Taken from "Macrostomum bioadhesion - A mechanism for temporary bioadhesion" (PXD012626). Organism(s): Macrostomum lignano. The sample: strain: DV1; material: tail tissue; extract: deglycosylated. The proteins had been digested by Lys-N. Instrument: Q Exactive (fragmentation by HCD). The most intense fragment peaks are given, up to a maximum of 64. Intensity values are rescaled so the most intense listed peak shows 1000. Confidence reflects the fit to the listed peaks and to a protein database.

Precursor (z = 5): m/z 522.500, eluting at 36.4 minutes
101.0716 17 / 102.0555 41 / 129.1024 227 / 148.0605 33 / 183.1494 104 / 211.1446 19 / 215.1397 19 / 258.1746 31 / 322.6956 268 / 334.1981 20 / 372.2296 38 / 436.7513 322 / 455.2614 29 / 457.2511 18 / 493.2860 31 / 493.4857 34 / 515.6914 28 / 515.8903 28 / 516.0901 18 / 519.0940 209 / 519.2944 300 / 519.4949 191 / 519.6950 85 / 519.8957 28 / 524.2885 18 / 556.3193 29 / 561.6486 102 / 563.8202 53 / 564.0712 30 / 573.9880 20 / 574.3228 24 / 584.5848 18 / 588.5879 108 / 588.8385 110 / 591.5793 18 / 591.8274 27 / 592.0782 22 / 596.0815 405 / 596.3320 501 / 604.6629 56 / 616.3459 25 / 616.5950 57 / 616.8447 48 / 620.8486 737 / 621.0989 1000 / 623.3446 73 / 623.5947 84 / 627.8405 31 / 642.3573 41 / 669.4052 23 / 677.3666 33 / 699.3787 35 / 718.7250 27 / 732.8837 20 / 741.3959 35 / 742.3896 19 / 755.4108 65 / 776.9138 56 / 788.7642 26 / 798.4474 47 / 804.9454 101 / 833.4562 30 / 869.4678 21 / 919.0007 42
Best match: KVARTQLELAQVRQDIDRRIAE
How sure: 0.90
Modifications: none
Chemical formula: C110H194N38O35
Theoretical neutral mass: 2607.4569 Da
Bond coverage: 8 of 21
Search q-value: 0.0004
Residues whose order the peaks leave open: K1-R4, T5-Q6, L9-V12, R13-D15, I16-D17, R18-A21
Annotation: 148.0605 -> y1 | 322.6956 -> y5^2 | 436.7513 -> y7^2 | 561.6486 -> y14^3 | 604.6629 -> y15^3 | 642.3573 -> y16^3 | 718.7250 -> y18^3 | 669.4052 -> b12^2 | 741.3959 -> y6-18 | 742.3896 -> y6-17 | 677.3666 -> y11-17^2 | 776.9138 -> y13-17^2 | 833.4562 -> y14-17^2 | 211.1446 -> b2-17 | 334.1981 -> b6-17^2 | 455.2614 -> b8-17^2 | 519.0940 -> precursor-17^5 | 457.2511 -> internal ARTQ | 101.0716 -> imm. Q | 102.0555 -> imm. E | 519.2944 -> precursor-17^5 iso1 | 519.4949 -> precursor-17^5 iso2 | 519.6950 -> precursor-17^5 iso3